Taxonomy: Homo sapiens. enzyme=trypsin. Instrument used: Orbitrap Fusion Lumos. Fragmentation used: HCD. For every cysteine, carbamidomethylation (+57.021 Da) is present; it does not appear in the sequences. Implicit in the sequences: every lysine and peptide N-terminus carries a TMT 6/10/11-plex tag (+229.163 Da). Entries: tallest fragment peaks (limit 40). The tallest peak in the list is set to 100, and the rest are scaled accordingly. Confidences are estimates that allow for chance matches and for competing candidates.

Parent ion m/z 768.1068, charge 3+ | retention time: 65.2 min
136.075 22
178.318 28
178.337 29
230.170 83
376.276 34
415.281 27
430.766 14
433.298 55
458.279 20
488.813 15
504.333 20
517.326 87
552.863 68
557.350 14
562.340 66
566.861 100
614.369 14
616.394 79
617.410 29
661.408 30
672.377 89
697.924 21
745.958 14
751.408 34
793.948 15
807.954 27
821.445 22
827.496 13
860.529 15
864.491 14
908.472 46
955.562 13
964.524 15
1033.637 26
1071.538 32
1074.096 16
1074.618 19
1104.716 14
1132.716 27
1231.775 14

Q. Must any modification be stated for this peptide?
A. None to report.

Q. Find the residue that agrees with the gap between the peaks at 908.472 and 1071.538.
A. The separation is 163.066, consistent with tyrosine (Y) at residue mass 163.063.

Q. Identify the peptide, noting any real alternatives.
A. {"KIEFGVVYSCVEGK": "secure, 99%"}

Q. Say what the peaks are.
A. 376.28 is y1 +K | 433.30 is y2 +G | 562.34 is y3 +E | 661.41 is y4 +V | 821.45 is y5 +C | 908.47 is y6 +S | 1071.54 is y7 +Y | 415.28 is b3^2+ +KIE | 488.81 is b4^2+ +F | 1033.64 is b5 +G | 517.33 is b5^2+ | 1132.72 is b6 +V | 566.86 is b6^2+ | 1231.78 is b7 +V | 616.39 is b7^2+ | 697.92 is b8^2+ +Y | 1104.72 is a6 | 136.08 is imm Y | 230.17 is cleaved tag

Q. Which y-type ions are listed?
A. y1, y2, y3, y4, y5, y6 and y7.

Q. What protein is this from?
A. Inositol monophosphatase 1 (IMPA1, P29218), residues 116 to 129.

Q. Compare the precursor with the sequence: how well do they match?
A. The calculated m/z is 768.1077, so the error is -1.1 ppm.